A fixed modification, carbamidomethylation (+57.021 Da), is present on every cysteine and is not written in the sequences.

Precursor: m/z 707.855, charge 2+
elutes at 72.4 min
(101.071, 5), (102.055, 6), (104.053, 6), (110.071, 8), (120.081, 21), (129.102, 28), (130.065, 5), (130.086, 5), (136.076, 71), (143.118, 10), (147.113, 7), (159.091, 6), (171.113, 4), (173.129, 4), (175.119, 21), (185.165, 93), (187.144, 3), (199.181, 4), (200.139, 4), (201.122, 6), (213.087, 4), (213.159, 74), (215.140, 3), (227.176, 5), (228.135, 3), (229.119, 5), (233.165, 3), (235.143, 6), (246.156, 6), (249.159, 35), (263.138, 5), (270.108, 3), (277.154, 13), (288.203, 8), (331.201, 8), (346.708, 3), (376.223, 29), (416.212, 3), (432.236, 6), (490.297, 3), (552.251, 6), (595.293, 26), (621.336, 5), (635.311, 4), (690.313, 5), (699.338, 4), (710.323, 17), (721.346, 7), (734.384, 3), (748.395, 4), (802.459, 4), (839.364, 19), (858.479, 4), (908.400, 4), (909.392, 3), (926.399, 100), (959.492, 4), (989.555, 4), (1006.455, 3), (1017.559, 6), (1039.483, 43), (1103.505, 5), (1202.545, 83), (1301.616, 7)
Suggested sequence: IVYLSEDYWAR
Conf.: 99%
Mods: none | Theoretical neutral mass: 1413.6929 Da | Matched intensity: 75% | Bond coverage: 10 of 10 | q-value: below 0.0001 | Taxon: Nasonia vitripennis | Neutral mass: 1413.695 Da | Order not shown by the fragments: none
Annotated peaks:
102.055,imm E
136.076,imm Y
159.091,imm W
173.129,LS-CO internal
175.119,y1
185.165,a2
201.122,LS internal
213.159,b2
235.143,VY-CO internal
246.156,y2
249.159,YL-CO internal
263.138,VY internal
277.154,YL internal
376.223,b3
432.236,y3
595.293,y4
699.338,precursor-NH3 2+
710.323,y5
839.364,y6
926.399,y7
1039.483,y8
1202.545,y9
1301.616,y10

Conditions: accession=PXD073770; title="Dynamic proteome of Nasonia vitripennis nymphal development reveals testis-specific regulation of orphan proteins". Material from Nasonia vitripennis was analysed. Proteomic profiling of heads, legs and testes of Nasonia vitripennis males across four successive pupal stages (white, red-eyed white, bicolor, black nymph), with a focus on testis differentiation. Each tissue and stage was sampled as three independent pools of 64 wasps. For digestion, trypsin was used. Spectrometer: Q Exactive HF.